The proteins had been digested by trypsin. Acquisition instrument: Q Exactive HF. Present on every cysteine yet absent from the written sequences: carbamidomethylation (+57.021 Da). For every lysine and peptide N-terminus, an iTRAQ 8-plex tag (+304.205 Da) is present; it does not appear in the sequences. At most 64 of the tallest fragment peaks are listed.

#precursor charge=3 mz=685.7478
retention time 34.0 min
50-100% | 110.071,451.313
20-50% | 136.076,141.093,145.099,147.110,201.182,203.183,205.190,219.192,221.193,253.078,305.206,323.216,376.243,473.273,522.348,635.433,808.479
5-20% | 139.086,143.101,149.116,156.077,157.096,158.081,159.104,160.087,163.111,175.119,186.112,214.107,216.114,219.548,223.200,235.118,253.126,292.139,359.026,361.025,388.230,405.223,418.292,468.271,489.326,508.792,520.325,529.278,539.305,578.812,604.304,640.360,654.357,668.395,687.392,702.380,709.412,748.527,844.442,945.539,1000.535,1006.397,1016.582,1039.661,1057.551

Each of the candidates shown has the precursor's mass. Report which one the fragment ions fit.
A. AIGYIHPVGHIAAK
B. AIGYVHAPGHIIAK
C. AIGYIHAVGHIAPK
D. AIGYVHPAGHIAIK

The peptide is AIGYVHAPGHIIAK (B).

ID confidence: confident, 99%
Labelled peaks:
- 110.071: immonium H
- 136.076: immonium Y
- 292.139: int. PGH
- 376.243: b1+
- 405.223: int. VHAP
- 451.313: y1+
- 473.273: b6++
- 489.326: b2+
- 508.792: b7++
- 520.325: y7++
- 522.348: y2+
- 635.433: y3+
- 654.357: b10++
- 709.412: b4+
- 748.527: y4+
- 808.479: b5+
- 945.539: b6+
- 1016.582: b7+
- 1039.661: y7+